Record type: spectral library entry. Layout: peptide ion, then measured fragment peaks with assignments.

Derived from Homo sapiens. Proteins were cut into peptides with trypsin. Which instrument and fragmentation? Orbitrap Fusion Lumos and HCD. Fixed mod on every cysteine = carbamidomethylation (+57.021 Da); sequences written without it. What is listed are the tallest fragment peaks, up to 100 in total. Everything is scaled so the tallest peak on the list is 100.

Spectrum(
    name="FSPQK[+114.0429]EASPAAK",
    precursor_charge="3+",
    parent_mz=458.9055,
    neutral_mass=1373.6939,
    peakList={915.480: (20, "y8+"), 825.440: 16, 805.418: 16, 755.377: 14, 673.346: (31, "y7+"), 633.324: 27, 600.301: 21, 597.303: (18, "int PQK[+114.0429]E"), 570.805: (86, "y10++"), 553.779: 17, 553.286: 16, 544.309: (26, "y6+"), 542.294: 18, 534.256: 30, 526.291: (15, "y6-H2O+"), 513.772: 24, 489.267: 35, 473.274: (46, "y5+"), 468.256: (25, "int PQK[+114.0429]"), 456.295: 39, 386.241: (58, "y4+"), 372.189: (14, "int K[+114.0429]E"), 344.896: 11, 342.203: 12, 276.167: 13, 240.132: (13, "int PAA"), 235.108: (43, "b2+"), 231.792: 12, 226.119: (33, "int PQ"), 218.150: (37, "y2+"), 207.112: (98, "a2+"), 185.253: 10, 182.963: 10, 178.222: 67, 178.203: 20, 175.117: 17, 162.091: 32, 157.727: 10, 153.041: 10, 147.112: (41, "y1+"), 141.102: 23, 136.075: 11, 130.085: (11, "y1-NH3+"), 129.177: 8, 129.111: 11, 129.102: (59, "y1-H2O+"), 120.080: (100, "Imm-F")}
)
Confidence in the match: almost certain, 99%

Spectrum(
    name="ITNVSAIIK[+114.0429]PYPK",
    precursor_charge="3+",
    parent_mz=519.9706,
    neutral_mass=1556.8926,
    peakList={1229.715: 8, 1215.661: 8, 1130.657: (60, "y9+"), 1087.628: 16, 1086.630: 15, 1075.462: 8, 1074.446: 7, 1043.626: (28, "y8+"), 975.541: 6, 973.556: 34, 972.589: (24, "y7+"), 937.442: 7, 880.422: 5, 874.476: 40, 870.450: 34, 859.504: (56, "y6+"), 799.415: 24, 759.450: 18, 746.420: (61, "y5+"), 740.405: 40, 729.422: 8, 728.375: 33, 717.365: 6, 699.403: (10, "b7+"), 680.351: 9, 672.875: 8, 663.862: 52, 663.365: 22, 643.357: 8, 616.350: (8, "int IK[+114.0429]PY"), 615.363: (9, "y10++"), 607.336: 9, 606.840: 8, 600.329: 6, 599.336: 5, 586.321: (17, "b6+"), 569.301: 14, 568.310: (23, "b6-H2O+"), 565.312: 18, 554.329: 5, 551.282: 7, 517.310: 44, 514.314: 9, 511.775: 5, 504.282: (100, "y4+"), 503.265: (14, "int K[+114.0429]PY"), 487.281: 15, 485.271: 8, 473.235: 6, 470.261: 12, 469.243: 9, 462.242: 5, 455.227: 9, 437.741: 7, 430.759: 7, 430.273: 27, 416.038: 13, 415.040: 7, 407.229: (9, "y3+"), 400.258: 6, 384.187: 6, 380.226: 8, 373.715: (8, "y5++"), 372.191: (9, "int NVSA"), 371.196: 16, 370.707: 24, 356.230: 8, 354.173: 18, 344.974: 6, 341.217: 6, 329.186: (8, "b3+"), 315.167: (11, "int TNV"), 313.187: 6, 299.062: 49, 274.186: 8, 272.169: 7, 271.140: 9, 258.108: 18, 252.645: (6, "y4++"), 244.166: (61, "y2+"), 242.149: 25, 241.081: 6, 240.098: 10, 230.113: 6, 223.107: 24, 216.098: 39, 215.139: (25, "b2+"), 214.119: 17, 213.159: 19, 187.144: (29, "a2+"), 186.124: 27, 185.165: 78, 178.229: 7, 178.210: 21, 175.118: 15, 171.112: 9, 167.055: 8, 143.117: 16, 142.122: 12, 136.075: (21, "Imm-Y")}
)
Confidence in the match: almost certain, 99%

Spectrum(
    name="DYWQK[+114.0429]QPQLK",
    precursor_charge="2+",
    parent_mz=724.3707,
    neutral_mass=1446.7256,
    peakList={1238.045: 16, 1169.653: (22, "y8+"), 984.554: 18, 983.568: (35, "y7+"), 967.524: 19, 966.536: (23, "y7-NH3+"), 965.563: 16, 858.437: 26, 855.502: (47, "y6+"), 761.454: 18, 667.350: 24, 613.377: (19, "y5+"), 596.342: (27, "y5-NH3+"), 585.330: (16, "y8++"), 575.207: 16, 525.015: 15, 485.309: (100, "y4+"), 465.182: (15, "b3+"), 462.130: 21, 369.740: 13, 315.146: (14, "int WQ"), 305.582: 13, 282.472: 12, 260.196: (22, "y2+"), 251.103: (37, "a2+"), 178.227: 71, 178.207: 90, 159.091: (89, "Imm-W"), 147.112: (19, "y1+"), 130.086: (11, "y1-NH3+"), 129.102: (11, "y1-H2O+")}
)
Confidence in the match: almost certain, 99%